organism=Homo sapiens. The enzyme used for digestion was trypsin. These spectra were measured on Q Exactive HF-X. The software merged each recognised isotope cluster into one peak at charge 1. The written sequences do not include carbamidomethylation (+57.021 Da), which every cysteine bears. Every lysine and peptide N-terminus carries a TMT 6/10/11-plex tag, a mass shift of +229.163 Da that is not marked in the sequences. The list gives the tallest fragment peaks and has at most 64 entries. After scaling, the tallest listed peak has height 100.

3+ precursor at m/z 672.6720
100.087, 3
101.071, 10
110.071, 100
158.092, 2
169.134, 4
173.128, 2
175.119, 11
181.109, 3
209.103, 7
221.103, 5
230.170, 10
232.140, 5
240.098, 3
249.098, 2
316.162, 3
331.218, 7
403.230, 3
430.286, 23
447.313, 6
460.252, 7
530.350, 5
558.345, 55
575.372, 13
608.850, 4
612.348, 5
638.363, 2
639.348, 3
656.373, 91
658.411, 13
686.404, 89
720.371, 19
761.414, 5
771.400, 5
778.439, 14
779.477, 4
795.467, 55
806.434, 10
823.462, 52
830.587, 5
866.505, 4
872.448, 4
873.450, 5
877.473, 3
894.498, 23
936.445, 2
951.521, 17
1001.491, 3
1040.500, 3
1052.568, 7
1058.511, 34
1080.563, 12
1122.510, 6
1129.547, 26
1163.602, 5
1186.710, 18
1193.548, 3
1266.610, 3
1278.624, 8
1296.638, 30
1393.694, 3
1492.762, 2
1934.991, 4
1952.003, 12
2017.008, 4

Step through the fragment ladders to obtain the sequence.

The precursor ion (m/z 672.6720, charge 3+) has a neutral mass of 2014.994 Da.

Here is the y series, read from the C-terminus and starting from water plus a proton (19.018):
y1 175.119: +156.101 = R
y ion 720.371: +545.252 = an unassigned stretch
y ion 936.445: +216.074 = a mass that would fit D + T, or E + S
y ion 1122.510: +186.065 = a mass that would fit W, or A + D, or E + G
y ion 1193.548: +71.038 = A
MH+ minus the last y ion: 822.45 = an unassigned stretch

The b ladder begins at 1.007 (a proton) and is read from the N-terminus:
b1 331.218: +330.211 = T with the terminal +229.16
b2 430.286: +99.068 = V
b3 558.345: +128.059 = Q
b4 686.404: +128.059 = Q
b5 823.462: +137.058 = H
b6 894.498: +71.036 = A
b7 951.521: +57.023 = G
b8 1080.563: +129.042 = E
b10 1296.638: +216.075 = a mass that would fit D + T, or E + S
b11 1393.694: +97.056 = P
b12 1492.762: +99.068 = V

Across the two ladders, b 1492.762 to the complement of y 175.119: 349.13 = a mass that would fit W + Y

Partial sequence: TVQQHAGE[gap 216.075]PV[gap 349.13]R.

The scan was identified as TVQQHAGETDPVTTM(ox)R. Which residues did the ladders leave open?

The gap of 216.075 is TD, calculated 216.075.
The gap of 349.13 is TTM(ox), calculated 349.131.
Peptide mass: 2014.994 Da (calculated).

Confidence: 99%
Matched peaks:
y1	175.119
y6	720.371
y8	936.445
y10	1122.510
y11	1193.548
b1	331.218
b2	430.286
b3	558.345
b4	686.404
b5	823.462
b6	894.498
b7	951.521
b8	1080.563
b10	1296.638
b11	1393.694
b12	1492.762
y1-NH3	158.092
y4-CH4SO	460.252
y6-CH4SO	656.373
y7-CH4SO	771.400
y8-CH4SO	872.448
y9-CH4SO	1001.491
y10-CH4SO	1058.511
y11-CH4SO	1129.547
y12-CH4SO	1266.610
b5-NH3	806.434
b5-H2O(2+)	403.230
b6-NH3	877.473
b9-H2O	1163.602
b10-H2O	1278.624
a3	530.350
a4	658.411
a5	795.467
a6	866.505
a8	1052.568
internal HA-CO	181.109
internal HA	209.103
immonium Q	101.071
immonium H	110.071
intact tag	230.170